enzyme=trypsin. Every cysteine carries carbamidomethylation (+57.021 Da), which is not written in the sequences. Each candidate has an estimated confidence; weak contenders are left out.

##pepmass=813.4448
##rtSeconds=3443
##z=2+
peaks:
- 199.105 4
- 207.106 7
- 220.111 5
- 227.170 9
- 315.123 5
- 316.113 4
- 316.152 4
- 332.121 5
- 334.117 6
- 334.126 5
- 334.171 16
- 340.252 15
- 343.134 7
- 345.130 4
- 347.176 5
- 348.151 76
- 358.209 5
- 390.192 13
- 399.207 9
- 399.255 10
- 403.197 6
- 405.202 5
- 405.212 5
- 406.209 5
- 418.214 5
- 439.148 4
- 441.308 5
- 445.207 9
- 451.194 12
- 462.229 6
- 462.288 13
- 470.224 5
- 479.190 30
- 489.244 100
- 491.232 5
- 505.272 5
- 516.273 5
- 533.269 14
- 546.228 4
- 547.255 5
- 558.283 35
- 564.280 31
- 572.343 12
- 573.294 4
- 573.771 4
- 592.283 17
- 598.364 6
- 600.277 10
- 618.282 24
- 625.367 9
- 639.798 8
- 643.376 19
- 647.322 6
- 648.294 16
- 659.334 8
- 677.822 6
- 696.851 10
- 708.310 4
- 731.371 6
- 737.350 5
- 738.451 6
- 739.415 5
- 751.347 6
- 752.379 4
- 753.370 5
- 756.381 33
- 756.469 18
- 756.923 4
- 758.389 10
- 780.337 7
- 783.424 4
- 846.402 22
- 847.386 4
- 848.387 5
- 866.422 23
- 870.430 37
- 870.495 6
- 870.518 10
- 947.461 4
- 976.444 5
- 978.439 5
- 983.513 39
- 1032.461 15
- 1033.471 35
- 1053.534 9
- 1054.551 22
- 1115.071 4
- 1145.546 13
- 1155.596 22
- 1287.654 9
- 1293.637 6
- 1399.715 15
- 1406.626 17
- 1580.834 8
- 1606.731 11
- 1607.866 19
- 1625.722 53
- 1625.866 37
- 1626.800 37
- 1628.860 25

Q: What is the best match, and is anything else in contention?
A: LILMTAINPTPAGEGK - near certain, 99%

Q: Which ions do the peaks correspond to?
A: 983.513: y10, 870.430: y9, 558.283: y6, 756.381: y8, 1155.596: y12, 1054.551: y11, 643.376: b6, 756.469: b7, 1399.715: y14, 390.192: y4, 572.343: b5, 870.518: b8, 625.367: b6-18, 659.334: y7, 738.451: b7-18, 316.152: y3-17, 756.923: y15^2
Apparently also in the isolation window: FAEMLGEDLEPNMK/2 at m/z 812.37, with 489.244: y4, 731.371: y6, 846.402: y7, 1032.461: y9, 1145.546: y10